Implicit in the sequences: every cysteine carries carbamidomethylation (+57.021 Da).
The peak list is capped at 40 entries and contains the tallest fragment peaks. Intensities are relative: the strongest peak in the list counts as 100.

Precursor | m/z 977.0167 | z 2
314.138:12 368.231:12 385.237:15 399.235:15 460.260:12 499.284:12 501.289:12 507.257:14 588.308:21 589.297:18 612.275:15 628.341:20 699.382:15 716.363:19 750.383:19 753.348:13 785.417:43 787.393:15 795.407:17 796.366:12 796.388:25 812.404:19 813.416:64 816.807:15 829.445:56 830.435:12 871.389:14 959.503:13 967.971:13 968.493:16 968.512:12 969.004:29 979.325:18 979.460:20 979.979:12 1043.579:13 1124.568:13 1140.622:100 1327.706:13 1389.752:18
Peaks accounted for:
- 385.237: b4
- 499.284: b5
- 588.308: y5
- 716.363: y6
- 795.407: b7-18
- 796.388: b7-17
- 812.404: y7-17
- 813.416: b7
- 829.445: y7
- 968.512: precursor-17^2
- 1043.579: y9
- 1140.622: y10
Interpretation: SILANQWPTLLQDNALR
Chance of being right: 0.90
Molecular formula: C87H141N25O26
Calculated monoisotopic mass: 1952.0480 Da
Mass error: -14.9 ppm
Bonds covered: 7 of 16
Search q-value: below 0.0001
Neutral mass: 1952.019 Da

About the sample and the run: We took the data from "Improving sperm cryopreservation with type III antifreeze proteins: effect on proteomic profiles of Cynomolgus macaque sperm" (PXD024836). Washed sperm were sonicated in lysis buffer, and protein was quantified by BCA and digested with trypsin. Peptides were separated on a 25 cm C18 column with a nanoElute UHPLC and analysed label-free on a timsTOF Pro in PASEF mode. Conditions of this sample: organism: Macaca fascicularis; material: sperm. Protein cleavage by trypsin. Spectra were acquired on timsTOF Pro.